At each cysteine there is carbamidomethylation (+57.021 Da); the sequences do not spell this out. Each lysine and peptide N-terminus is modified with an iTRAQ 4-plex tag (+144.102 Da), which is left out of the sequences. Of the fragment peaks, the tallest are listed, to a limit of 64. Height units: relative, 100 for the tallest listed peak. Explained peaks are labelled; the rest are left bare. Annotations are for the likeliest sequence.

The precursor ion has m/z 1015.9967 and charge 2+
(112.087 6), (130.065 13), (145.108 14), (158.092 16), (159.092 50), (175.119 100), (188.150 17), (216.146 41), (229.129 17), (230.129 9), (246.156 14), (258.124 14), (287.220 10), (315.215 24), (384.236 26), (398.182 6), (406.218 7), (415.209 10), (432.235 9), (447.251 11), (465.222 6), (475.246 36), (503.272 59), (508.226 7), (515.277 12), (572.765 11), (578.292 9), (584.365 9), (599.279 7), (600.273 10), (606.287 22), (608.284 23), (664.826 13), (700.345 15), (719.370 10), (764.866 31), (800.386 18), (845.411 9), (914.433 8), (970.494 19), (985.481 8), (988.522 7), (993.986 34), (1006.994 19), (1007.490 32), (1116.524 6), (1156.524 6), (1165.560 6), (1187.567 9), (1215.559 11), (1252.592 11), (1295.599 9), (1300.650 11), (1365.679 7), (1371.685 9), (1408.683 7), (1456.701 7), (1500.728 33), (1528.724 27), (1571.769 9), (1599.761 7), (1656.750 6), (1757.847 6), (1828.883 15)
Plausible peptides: no reliable match
Measured neutral mass: 2029.979 Da

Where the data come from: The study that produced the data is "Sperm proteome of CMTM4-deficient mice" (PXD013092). The sample originates from Mus musculus. The sample: material: sperm; itraq mix: Cmtm4 knockout and wild type. The protease here was trypsin. Data acquired on Q Exactive.